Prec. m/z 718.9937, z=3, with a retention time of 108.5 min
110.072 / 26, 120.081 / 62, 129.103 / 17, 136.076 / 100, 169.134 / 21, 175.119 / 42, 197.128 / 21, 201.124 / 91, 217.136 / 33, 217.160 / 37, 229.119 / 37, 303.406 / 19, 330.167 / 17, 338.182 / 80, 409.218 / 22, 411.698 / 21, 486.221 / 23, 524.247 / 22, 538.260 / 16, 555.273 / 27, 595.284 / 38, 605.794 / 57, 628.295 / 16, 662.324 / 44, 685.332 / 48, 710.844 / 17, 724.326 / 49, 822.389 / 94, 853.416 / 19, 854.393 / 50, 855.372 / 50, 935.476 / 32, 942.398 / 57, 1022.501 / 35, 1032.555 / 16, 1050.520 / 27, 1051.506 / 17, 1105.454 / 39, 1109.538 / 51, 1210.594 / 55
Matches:
1) GPVSGTEPEPVYSMEAADYR	99%
Elemental formula: C93H139N23O34S; Precursor error: +0.8 ppm; Protein: Src substrate cortactin (CTTN, Q14247); Residues: 435-454; Protein's organism: Homo sapiens
Fragment matches: 136.08 is Imm-Y | 175.12 is y1 | 338.18 is y2 | 524.25 is y4 | 595.28 is y5 | 628.30 is b7 | 724.33 is y6 | 854.39 is b9 | 855.37 is y7 | 942.40 is y8 | 1050.52 is b11 | 1105.45 is y9

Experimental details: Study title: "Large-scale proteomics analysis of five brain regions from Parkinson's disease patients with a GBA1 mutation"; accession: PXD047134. Species: Homo sapiens. The sample: material: brain tissue; clinical group: idiopathic Parkinson's disease. Digestion of the proteins employed trypsin. Setup: Q Exactive HF, HCD.